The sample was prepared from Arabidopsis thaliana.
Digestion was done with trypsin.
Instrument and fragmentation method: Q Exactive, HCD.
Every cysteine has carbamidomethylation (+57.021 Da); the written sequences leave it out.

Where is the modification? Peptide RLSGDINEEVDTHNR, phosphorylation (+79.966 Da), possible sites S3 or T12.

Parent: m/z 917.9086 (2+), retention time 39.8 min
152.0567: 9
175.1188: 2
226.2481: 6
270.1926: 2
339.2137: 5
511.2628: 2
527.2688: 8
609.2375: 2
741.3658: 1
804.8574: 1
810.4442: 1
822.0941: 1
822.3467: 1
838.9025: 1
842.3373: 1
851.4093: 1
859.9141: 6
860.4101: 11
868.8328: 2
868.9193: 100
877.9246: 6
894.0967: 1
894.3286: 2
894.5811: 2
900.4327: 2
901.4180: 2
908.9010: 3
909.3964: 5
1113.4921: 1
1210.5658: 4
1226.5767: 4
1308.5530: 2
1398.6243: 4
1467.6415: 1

Agreement with y4 at 527.2688, y10 at 1226.5767 and y12 at 1398.6243 is found for S3 but not for T12. The modification is assigned to S3: RLS[Phospho]GDINEEVDTHNR.

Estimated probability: 0.99
Assigned peaks: parent-H3PO4++ 868.9193 | y4 527.2688 | b3-H3PO4 339.2137 | parent-NH3++ 909.3964 | b11-H3PO4 1210.5658 | y12 1398.6243 | y10 1226.5767 | parent-H2O++ 908.9010 | b2 270.1926 | b11 1308.5530 | b5-H3PO4 511.2628 | b5 609.2375 | y1 175.1188 | y9 1113.4921 | b14-NH3++ 822.3467 | y13-H3PO4 1467.6415 | y6 741.3658